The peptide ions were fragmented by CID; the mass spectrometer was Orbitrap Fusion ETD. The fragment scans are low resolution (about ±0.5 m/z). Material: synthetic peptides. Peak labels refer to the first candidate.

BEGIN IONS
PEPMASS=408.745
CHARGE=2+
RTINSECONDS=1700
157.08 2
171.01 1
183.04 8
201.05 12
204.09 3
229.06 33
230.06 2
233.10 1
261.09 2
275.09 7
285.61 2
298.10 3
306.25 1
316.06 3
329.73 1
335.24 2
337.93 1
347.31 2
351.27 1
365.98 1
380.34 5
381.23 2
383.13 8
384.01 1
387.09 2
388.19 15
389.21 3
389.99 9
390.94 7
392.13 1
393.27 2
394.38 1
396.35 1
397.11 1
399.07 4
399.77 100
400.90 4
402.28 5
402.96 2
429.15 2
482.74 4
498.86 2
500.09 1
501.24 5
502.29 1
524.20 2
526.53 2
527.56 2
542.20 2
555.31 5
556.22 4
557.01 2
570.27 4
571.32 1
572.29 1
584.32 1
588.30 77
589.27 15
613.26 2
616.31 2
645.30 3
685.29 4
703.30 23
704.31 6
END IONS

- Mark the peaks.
  201.05 a2, 204.09 y2, 229.06 b2, 275.09 y3, 298.10 b3-H2O, 316.06 b3, 388.19 y4, 389.21 y4 iso1, 399.77 precursor-H2O^2+, 429.15 b4, 501.24 y5, 502.29 y5 iso1, 524.20 b5-H2O, 542.20 b5, 570.27 y6-H2O, 588.30 y6, 589.27 y6 iso1, 685.29 y7-H2O, 703.30 y7, 704.31 y7 iso1

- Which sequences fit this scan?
  IDSILAGK [very strong]

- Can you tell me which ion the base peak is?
  m/z 399.77 is due to precursor-H2O^2+, that is, the whole peptide after loss of water.

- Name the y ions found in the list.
  y2, y3, y4, y5, y6 and y7.

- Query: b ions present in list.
  b2, b3, b4 and b5.